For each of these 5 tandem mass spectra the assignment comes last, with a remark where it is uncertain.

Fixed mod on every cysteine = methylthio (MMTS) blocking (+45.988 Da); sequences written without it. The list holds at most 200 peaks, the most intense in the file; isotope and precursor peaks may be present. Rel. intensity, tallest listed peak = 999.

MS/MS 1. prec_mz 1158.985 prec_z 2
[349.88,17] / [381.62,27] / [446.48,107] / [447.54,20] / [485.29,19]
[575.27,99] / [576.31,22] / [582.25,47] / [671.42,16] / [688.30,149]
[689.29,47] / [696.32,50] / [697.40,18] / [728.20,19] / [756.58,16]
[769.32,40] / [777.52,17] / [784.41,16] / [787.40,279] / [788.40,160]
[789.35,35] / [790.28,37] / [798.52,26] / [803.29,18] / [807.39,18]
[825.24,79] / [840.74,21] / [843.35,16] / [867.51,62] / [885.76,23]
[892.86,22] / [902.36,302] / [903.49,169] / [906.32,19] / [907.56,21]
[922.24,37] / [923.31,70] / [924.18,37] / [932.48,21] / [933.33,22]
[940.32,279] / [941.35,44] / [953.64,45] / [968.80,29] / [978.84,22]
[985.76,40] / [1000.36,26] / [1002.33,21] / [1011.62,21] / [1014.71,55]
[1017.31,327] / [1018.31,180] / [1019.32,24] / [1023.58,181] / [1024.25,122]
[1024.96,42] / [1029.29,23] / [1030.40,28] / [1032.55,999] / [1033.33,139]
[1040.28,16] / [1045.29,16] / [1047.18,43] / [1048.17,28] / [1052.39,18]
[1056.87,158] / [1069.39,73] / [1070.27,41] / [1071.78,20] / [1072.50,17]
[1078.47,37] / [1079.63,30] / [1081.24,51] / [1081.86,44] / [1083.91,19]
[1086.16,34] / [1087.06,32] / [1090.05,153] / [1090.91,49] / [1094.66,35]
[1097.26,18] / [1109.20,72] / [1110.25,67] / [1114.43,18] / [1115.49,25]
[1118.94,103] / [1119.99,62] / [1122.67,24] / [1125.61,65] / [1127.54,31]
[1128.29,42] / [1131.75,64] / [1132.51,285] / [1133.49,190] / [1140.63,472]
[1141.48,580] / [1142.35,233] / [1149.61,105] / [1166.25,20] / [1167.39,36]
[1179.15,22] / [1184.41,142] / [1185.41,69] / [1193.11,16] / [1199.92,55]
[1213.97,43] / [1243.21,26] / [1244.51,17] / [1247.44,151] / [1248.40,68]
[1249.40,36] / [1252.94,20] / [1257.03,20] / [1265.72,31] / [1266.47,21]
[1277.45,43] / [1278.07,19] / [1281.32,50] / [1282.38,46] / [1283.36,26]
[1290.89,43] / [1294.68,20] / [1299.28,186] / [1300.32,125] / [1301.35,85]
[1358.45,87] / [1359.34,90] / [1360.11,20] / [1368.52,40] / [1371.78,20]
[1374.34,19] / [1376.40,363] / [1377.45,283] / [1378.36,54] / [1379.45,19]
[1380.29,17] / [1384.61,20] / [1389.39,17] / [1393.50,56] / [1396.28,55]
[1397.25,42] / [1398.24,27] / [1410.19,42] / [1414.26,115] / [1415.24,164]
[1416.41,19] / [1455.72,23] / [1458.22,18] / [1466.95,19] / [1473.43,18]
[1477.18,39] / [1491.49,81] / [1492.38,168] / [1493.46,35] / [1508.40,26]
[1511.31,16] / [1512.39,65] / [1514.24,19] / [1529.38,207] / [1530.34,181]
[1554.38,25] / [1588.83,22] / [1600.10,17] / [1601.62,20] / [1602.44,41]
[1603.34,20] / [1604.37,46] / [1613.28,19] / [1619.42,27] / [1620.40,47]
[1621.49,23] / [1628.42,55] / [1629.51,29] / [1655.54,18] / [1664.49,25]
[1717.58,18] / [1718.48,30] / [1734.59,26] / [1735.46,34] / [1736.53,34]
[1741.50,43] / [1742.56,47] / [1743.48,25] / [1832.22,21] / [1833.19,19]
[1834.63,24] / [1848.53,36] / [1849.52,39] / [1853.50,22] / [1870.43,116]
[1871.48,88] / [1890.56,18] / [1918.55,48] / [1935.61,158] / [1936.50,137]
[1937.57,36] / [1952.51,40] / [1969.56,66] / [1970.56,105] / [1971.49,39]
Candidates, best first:
1. HDKSNNEDEDDDDVLEVGDR at M+1, probability 99%
Peaks accounted for:
575.27  y5
576.31  y5 isotope
582.25  b5
688.30  y6
689.29  y6 isotope
696.32  b6
697.40  b6 isotope
769.32  y7-H2O
787.40  y7
788.40  y7 isotope
825.24  b7
902.36  y8
903.49  y8 isotope
922.24  b8-H2O
923.31  b8-NH3
924.18  b8-NH3 isotope
940.32  b8
941.35  b8 isotope
1000.36  y9-NH3
1017.31  y9
1018.31  y9 isotope
1023.58  y18-H2O(2+)
1032.55  y18(2+)
1069.39  b9
1070.27  b9 isotope
1090.05  y19(2+)
1132.51  y10
1133.49  y10 isotope
1149.61  prec-H2O(2+)
1167.39  b10-NH3
1184.41  b10
1185.41  b10 isotope
1247.44  y11
1248.40  y11 isotope
1281.32  b11-H2O
1299.28  b11
1300.32  b11 isotope
1358.45  y12-H2O
1359.34  y12-NH3
1376.40  y12
1377.45  y12 isotope
1396.28  b12-H2O
1414.26  b12
1491.49  y13
1512.39  b13-NH3
1529.38  b13
1530.34  b13 isotope
1602.44  y14-H2O
1603.34  y14-H2O isotope
1628.42  b14
1629.51  b14 isotope
1734.59  y15
1741.50  b15
1742.56  b15 isotope
1848.53  y16
1849.52  y16 isotope
1853.50  b16-NH3
1870.43  b16
1871.48  b16 isotope
1935.61  y17
1936.50  y17 isotope
1969.56  b17

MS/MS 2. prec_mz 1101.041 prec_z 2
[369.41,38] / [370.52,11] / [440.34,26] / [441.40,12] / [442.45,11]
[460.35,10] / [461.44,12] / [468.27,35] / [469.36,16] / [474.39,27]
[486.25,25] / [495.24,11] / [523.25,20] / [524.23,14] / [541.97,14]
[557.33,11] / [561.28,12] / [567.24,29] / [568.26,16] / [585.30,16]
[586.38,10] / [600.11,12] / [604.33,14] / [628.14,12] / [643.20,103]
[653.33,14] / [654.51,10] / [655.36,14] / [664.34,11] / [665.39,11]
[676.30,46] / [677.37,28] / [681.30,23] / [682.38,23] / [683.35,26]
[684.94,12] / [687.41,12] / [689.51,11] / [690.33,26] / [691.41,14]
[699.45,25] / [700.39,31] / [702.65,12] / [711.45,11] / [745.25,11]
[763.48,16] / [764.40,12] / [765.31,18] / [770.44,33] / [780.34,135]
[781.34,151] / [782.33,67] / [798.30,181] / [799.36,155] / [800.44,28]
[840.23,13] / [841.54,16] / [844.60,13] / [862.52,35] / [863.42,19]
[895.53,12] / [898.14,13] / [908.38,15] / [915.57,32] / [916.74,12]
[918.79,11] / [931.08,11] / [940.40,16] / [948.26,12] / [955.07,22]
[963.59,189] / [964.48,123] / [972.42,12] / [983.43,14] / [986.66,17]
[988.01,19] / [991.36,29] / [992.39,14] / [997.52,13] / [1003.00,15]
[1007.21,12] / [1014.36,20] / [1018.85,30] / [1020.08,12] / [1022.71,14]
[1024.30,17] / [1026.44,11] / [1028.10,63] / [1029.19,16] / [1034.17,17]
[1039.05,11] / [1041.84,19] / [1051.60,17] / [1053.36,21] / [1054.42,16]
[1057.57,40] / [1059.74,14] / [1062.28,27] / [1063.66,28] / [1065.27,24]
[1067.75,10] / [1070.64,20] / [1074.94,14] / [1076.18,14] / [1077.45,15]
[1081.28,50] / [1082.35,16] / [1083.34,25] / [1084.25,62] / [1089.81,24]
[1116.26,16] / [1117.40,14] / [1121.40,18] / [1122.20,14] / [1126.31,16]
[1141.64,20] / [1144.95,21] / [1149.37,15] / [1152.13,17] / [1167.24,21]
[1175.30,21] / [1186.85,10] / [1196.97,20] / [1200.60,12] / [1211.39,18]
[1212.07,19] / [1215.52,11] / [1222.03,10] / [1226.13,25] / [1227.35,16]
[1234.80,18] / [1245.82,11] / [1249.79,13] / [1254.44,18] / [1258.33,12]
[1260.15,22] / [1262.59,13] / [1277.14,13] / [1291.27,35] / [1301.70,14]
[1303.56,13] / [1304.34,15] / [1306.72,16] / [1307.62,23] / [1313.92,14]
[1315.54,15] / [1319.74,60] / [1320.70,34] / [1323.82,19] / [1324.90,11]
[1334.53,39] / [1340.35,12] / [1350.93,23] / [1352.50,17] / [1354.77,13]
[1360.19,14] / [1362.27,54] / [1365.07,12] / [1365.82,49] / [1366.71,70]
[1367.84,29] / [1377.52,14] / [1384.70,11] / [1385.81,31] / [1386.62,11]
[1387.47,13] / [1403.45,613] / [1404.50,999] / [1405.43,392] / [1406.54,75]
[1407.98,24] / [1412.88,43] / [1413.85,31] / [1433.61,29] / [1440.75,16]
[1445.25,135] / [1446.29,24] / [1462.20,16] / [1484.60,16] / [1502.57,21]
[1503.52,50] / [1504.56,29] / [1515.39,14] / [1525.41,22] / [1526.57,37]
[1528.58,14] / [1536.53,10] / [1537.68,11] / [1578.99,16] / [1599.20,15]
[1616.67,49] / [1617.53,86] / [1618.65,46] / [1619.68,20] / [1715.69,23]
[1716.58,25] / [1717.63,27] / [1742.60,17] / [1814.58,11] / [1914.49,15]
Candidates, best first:
1. EEQVVNVPPFAESVSEGDIR, probability 90%
Peaks accounted for:
468.27  b4-H2O
486.25  b4
567.24  b5-H2O
676.30  y6
681.30  b6-H2O
770.44  a7
780.34  b7-H2O
781.34  b7-NH3
782.33  b7-NH3 isotope
798.30  b7
862.52  y8
863.42  y8 isotope
991.36  y9
1062.28  y10
1403.45  y13
1502.57  y14
1616.67  y15
1715.69  y16
1716.58  y16 isotope

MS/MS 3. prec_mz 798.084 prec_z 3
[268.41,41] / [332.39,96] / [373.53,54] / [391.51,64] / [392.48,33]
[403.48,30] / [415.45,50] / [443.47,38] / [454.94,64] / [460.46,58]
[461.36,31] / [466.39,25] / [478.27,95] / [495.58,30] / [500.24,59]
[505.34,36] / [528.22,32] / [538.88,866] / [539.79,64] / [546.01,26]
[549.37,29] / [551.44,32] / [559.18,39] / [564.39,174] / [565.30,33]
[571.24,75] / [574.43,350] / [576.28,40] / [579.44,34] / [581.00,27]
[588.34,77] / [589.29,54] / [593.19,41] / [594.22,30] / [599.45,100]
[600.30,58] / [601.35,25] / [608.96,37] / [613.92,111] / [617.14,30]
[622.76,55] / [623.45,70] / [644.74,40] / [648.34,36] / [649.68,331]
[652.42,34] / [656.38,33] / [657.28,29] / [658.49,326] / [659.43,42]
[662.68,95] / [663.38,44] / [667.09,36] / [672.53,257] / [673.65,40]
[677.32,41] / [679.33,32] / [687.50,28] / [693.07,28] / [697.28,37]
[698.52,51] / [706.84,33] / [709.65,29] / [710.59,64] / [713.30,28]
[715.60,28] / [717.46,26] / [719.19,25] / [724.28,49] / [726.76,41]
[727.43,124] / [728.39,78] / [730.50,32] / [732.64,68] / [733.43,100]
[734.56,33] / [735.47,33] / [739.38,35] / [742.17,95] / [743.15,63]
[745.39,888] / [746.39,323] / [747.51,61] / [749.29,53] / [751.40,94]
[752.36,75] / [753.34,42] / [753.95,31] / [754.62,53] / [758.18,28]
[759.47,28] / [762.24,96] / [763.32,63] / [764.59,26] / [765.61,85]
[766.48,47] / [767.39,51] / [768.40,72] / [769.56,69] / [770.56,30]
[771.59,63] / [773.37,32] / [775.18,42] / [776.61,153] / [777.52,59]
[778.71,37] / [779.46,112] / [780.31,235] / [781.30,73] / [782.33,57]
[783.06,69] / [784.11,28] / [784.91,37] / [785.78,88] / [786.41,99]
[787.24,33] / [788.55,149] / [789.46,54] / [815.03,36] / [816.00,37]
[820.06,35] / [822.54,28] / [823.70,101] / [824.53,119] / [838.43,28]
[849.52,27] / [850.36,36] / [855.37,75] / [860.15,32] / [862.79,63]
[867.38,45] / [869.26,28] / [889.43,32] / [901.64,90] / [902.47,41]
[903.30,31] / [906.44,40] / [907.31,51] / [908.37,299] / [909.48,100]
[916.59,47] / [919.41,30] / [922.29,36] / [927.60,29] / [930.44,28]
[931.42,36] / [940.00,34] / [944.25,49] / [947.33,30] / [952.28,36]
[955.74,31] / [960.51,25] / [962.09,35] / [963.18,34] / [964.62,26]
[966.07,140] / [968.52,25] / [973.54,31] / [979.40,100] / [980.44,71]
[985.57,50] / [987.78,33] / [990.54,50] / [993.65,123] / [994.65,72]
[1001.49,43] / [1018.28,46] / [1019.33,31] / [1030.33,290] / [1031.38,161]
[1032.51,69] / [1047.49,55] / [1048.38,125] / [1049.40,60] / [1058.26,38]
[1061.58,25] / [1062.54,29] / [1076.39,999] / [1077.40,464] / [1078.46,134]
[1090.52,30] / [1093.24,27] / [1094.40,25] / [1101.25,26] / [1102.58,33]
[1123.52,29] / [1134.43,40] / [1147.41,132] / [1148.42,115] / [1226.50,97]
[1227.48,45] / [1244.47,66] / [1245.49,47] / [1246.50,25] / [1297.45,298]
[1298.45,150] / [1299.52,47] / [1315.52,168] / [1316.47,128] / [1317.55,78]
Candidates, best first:
1. EPAYGAKPAYPVAPAYPVAPAYK at M+1, probability 99%
Peaks accounted for:
478.27  y4
538.88  y10(2+)
564.39  b11-H2O(2+)
574.43  y11(2+)
613.92  b12-H2O(2+)
648.34  y6
649.68  b13-H2O(2+) or b13-NH3(2+)
658.49  b13(2+)
672.53  y13(2+)
733.43  b15-H2O(2+)
742.17  b15(2+)
745.39  y7
746.39  y7 isotope
823.70  b16(2+)
908.37  y8
909.48  y8 isotope
966.07  y19(2+)
979.40  y9
980.44  y9 isotope
1030.33  b10-H2O
1048.38  b10
1049.40  b10 isotope
1076.39  y10
1077.40  y10 isotope
1147.41  y11
1148.42  y11 isotope
1226.50  b12-H2O
1244.47  b12
1245.49  b12 isotope
1315.52  b13
1316.47  b13 isotope

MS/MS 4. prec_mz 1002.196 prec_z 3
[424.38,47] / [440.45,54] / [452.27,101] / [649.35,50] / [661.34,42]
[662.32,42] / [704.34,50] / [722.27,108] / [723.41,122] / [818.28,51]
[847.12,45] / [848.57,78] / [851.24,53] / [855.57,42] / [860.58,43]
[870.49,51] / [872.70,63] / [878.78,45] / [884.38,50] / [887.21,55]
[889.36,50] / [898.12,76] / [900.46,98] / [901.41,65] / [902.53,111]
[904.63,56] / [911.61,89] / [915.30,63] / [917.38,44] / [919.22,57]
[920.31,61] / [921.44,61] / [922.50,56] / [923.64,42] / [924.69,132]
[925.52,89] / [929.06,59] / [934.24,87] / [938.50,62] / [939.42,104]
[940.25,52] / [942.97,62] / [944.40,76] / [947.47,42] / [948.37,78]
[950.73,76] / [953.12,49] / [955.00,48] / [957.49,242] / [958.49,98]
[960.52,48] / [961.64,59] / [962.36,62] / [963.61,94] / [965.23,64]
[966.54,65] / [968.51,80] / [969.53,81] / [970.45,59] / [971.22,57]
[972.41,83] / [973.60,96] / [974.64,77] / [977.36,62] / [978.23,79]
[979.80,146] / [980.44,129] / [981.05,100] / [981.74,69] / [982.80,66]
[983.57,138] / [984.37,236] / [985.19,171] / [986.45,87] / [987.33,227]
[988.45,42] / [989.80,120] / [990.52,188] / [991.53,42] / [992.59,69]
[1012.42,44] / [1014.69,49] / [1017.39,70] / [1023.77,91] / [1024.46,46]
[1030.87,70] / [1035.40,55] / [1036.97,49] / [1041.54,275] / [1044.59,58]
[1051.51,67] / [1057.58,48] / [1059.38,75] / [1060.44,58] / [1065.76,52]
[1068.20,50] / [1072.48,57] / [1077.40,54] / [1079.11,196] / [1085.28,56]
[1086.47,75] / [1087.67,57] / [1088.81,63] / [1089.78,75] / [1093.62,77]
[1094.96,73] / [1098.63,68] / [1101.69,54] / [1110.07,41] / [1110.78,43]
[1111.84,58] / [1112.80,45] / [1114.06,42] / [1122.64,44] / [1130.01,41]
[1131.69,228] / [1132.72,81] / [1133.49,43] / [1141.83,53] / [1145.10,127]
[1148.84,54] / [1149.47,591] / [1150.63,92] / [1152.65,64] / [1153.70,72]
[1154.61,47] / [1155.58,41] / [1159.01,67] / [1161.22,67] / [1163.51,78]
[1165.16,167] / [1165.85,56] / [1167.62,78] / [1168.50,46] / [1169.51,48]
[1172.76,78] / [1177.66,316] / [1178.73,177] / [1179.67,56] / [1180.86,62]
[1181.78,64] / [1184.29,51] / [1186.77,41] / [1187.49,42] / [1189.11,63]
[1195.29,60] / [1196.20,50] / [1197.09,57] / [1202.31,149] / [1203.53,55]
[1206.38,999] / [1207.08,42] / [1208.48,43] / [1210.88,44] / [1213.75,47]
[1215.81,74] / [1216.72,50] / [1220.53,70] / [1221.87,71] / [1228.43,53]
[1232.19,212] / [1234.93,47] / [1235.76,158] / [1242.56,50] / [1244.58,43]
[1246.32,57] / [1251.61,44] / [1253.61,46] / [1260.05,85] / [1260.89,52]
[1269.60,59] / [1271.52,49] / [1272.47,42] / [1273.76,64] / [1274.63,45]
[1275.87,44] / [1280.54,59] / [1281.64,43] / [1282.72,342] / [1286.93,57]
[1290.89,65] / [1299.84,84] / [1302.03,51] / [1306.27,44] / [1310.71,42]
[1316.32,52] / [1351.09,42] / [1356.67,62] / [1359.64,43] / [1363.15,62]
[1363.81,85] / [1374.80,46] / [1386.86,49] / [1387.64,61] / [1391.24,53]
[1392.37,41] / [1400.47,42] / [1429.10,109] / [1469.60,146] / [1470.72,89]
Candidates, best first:
1. LYEAAIQIDPELLPYSTEGPVYTPPVK at M+1, probability 90%
Peaks accounted for:
661.34  b6
900.46  y8
901.41  y8 isotope
902.53  b8
957.49  y9
958.49  y9 isotope
1232.19  b22(2+)
1282.72  b23(2+)
1299.84  y24(2+)
1356.67  b12
1429.10  b26(2+)
1469.60  b13
1470.72  b13 isotope

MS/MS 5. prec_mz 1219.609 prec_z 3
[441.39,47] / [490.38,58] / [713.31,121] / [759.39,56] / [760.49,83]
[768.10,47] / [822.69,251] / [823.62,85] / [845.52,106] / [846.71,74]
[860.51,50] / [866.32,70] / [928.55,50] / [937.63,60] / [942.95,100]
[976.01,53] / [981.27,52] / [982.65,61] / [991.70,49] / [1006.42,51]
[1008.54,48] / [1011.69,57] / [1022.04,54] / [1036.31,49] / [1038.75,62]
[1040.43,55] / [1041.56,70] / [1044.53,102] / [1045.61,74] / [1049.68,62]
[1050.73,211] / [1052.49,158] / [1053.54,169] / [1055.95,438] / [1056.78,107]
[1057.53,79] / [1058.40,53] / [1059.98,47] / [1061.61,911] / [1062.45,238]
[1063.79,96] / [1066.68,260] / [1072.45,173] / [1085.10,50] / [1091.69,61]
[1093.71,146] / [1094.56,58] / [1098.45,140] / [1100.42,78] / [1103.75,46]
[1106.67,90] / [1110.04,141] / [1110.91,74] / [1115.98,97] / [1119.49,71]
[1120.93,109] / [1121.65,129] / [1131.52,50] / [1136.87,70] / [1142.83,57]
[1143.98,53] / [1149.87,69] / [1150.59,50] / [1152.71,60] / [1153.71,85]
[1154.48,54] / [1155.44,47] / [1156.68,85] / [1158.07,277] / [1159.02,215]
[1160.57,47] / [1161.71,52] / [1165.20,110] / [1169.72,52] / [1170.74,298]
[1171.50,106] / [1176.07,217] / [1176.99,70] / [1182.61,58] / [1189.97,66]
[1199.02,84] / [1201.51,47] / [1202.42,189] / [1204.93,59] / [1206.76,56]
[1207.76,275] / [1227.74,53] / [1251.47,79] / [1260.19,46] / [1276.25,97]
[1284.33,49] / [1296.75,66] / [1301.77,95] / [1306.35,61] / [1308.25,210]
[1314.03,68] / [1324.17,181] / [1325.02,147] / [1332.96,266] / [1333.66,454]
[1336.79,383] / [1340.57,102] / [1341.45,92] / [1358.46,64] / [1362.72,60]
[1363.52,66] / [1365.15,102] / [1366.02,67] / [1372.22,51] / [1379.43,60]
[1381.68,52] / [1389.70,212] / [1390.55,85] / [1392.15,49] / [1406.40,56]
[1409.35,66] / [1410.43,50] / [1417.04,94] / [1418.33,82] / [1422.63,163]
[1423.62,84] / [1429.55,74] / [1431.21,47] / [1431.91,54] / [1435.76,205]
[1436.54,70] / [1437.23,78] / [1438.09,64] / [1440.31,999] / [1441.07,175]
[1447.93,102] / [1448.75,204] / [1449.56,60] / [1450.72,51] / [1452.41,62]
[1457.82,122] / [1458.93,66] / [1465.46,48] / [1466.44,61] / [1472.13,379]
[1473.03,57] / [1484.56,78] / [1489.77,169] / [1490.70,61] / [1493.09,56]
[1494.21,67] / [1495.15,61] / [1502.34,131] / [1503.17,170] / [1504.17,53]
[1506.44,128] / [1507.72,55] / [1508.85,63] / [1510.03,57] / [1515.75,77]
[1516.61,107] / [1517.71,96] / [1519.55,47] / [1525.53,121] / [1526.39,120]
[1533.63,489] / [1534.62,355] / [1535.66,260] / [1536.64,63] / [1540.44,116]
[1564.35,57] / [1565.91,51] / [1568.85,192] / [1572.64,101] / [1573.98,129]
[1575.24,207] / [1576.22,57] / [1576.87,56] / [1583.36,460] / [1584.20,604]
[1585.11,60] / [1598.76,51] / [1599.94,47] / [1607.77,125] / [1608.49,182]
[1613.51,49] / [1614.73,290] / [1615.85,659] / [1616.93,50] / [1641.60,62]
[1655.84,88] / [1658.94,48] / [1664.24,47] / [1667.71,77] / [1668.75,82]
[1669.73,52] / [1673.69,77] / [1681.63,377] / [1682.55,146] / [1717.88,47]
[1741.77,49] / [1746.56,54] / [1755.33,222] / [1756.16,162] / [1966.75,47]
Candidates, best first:
1. KVFDNRPLGFPFDRPINTAEWNNN[Deamidated]VSNAFFK at M+1, probability 65%
2. KVFDNRPLGFPFDRPINTAEWNN[Deamidated]NVSNAFFK at M+1, probability 10%
3. KVFDNRPLGFPFDRPINTAEWN[Deamidated]NNVSNAFFK at M+1, probability 5%
4. none of these, probability 20%
Peaks accounted for (first sequence):
441.39  y3
490.38  b4
713.31  y6
760.49  b6
845.52  b14(2+)
1041.56  y9
1093.71  b19(2+)
1156.68  b10-H2O
1158.07  b20(2+)
1170.74  b30(3+) or y30-H2O(3+)
1308.25  b22(2+)
1365.15  b23(2+)
1422.63  b24(2+)
1448.75  y25(2+)
1472.13  b25(2+)
1533.63  b13
1534.62  b13 isotope
1572.64  b27(2+)
1584.20  y27(2+)
1608.49  b28(2+)
1681.63  b29(2+)
1755.33  b30(2+) or y30-H2O(2+)

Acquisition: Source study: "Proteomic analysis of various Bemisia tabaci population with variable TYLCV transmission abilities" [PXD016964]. The sample comes from Bemisia tabaci. Sample details: material: whole adult insects; medium: cotton seedlings. Peptides were generated by digestion with trypsin. Spectra from LTQ Orbitrap Velos. Fragment masses are of low resolution, good to about 0.5 m/z.